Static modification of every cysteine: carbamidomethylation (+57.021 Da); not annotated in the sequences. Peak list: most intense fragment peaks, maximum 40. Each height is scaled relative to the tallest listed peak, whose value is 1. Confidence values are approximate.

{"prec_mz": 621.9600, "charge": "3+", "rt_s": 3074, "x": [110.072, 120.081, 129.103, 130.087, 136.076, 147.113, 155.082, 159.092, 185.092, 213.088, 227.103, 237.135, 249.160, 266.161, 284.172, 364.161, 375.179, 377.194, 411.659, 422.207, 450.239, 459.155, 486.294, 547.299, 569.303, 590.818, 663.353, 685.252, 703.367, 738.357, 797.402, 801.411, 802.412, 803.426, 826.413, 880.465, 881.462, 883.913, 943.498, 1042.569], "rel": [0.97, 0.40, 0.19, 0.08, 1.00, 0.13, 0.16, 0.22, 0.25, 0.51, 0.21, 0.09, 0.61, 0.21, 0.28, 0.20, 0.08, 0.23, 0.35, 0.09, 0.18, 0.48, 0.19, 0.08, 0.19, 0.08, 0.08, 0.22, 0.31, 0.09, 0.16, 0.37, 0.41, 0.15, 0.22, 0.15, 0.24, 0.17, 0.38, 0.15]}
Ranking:
#1 PDMDPEHVGAFVDAVHK	90%
Modifications: none; Elemental formula: C82H122N22O26S; Calculated monoisotopic mass: 1862.8621 Da; Intensity explained: 55%; Taxon: Homo sapiens; Neutral mass: 1862.858 Da; Order not shown by the fragments: M3-D4, P5-E6, G9-V12, D13-V15
Ions assigned: 110.07 imm. H, 213.09 b2, 459.16 b4, 120.08 imm. F, 943.50 y9, 411.66 b7 2+, 703.37 y13 2+, 284.17 y2, 185.09 a2, 685.25 b6, 266.16 y2-H2O, 227.10 int PE, 364.16 int PEH, 129.10 y1-H2O, 569.30 y5, 883.91 y16 2+, 1042.57 y10, 147.11 y1, 237.14 int HV, 130.09 y1-NH3

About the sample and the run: Organism of origin: Homo sapiens. Fragmentation = HCD.